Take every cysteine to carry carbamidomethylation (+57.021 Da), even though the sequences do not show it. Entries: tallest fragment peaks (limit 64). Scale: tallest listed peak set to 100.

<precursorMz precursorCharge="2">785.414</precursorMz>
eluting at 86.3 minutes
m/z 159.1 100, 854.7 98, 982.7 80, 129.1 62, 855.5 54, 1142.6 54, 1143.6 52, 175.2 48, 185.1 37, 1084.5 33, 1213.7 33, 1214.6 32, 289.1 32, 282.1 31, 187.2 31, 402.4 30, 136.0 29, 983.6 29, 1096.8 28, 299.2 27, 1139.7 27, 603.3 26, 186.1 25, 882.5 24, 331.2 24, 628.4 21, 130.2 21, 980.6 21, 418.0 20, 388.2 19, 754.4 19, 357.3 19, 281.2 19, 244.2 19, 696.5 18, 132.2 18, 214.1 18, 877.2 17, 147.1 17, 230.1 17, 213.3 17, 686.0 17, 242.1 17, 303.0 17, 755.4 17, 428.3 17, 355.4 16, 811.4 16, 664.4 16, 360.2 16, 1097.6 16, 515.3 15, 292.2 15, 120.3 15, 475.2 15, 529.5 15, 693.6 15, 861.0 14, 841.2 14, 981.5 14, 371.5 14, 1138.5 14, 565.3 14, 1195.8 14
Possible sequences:
- IGWACGAPELIAGVR - 99%
Mods: only the fixed ones; Theoretical neutral mass: 1568.8133 Da; Explained intensity: 37%; Backbone bonds with an ion: 9 of 14; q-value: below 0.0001; From protein: PLP-dependent aminotransferases (MSMEG_5725, A0R470); Protein positions: 241-255; Protein's organism: Mycolicibacterium smegmatis; Observed mass: 1568.813 Da
Peak assignments: 159.1 (imm(W)), 175.2 (y1), 331.2 (y3), 357.3 (b3), 402.4 (y4), 428.3 (b4), 515.3 (y5), 628.4 (y6), 854.7 (y8), 855.5 (y8 13C), 982.7 (y10), 983.6 (y10 13C), 1142.6 (y11), 1213.7 (y12)

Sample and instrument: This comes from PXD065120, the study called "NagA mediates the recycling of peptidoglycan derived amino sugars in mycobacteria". Organism of origin: Mycolicibacterium smegmatis. The sample: material: whole cells; medium: Middlebrook 7H9; time: mid-exponential phase (OD600 0.8); genotype: nagA deletion mutant. The proteins were cleaved with trypsin. The experiment used Orbitrap Fusion as its mass spectrometer. MS2 resolution: low (0.5 m/z tolerance).